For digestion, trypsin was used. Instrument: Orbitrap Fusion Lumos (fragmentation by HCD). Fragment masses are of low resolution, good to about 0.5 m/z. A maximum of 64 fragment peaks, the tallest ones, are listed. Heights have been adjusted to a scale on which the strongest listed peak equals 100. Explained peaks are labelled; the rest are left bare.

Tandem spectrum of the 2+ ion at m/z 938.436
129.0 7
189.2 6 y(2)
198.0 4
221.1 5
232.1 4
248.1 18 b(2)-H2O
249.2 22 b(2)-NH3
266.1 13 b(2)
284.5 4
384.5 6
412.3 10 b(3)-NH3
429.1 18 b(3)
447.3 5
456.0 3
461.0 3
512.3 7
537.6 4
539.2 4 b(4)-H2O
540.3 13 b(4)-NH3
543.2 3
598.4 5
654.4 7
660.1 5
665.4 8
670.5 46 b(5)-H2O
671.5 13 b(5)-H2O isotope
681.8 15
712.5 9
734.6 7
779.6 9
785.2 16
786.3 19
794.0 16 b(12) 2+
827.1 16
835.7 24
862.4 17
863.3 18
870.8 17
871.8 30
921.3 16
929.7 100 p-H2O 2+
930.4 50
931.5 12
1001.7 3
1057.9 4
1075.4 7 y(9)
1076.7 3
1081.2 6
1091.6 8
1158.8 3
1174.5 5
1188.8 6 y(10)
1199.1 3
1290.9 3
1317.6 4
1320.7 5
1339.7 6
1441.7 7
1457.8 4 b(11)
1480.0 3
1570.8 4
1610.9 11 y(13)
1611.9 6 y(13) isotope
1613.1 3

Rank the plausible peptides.
QHYQMIQREDQETAV, near certain, 99%

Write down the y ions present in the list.
y2, y9, y10 and y13.

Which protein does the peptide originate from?
Diacylglycerol kinase zeta (Dgkz, Q80UP3), residues 915 to 929.